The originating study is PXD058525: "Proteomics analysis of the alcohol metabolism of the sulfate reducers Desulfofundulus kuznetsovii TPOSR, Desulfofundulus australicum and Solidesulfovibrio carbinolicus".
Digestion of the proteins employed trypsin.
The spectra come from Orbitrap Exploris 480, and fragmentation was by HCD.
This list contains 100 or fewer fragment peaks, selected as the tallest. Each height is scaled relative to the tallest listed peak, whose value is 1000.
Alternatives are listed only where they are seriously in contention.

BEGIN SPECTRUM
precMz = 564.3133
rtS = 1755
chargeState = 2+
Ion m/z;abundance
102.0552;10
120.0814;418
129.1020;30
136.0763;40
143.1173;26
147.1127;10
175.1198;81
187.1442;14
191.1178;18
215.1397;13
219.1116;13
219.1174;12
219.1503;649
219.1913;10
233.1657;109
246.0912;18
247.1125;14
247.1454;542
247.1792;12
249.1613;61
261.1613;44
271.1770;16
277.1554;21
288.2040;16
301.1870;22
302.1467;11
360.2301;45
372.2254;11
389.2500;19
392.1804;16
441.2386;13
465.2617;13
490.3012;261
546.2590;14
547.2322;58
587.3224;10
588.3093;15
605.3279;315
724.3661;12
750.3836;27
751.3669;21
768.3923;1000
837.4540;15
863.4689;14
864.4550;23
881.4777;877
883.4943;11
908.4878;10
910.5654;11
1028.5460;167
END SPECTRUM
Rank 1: VFIYDTTLR [very strong, 99%]
Mods: none; Formula: C53H82N12O15; Monoisotopic mass: 1126.6023 Da; Explained intensity: 93%; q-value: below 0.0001; Source protein: Citramalate synthase (C3Y92_08155, A0A4P6HJ41); Position in protein: 4-12; Neutral mass: 1126.612 Da; Stretches of unproven order: none
Peak identities:
  768.3923 y6
  881.4777 y7
  219.1503 a2
  247.1454 b2
  120.0814 imm F
  605.3279 y5
  490.3012 y4
  1028.5460 y8
  233.1657 int. FI-CO
  175.1198 y1
  249.1613 int. IY-CO
  360.2301 b3
  261.1613 int. FI
  136.0763 imm Y
  750.3836 y6-H2O
  864.4550 y7-NH3
  277.1554 int. IY
  751.3669 y6-NH3
  389.2500 y3
  288.2040 y2
  392.1804 int. IYD
  271.1770 y2-NH3
  187.1442 int. TL-CO
  863.4689 y7-H2O
  215.1397 int. TL
  441.2386 y7²⁺
  372.2254 y3-NH3
  587.3224 y5-H2O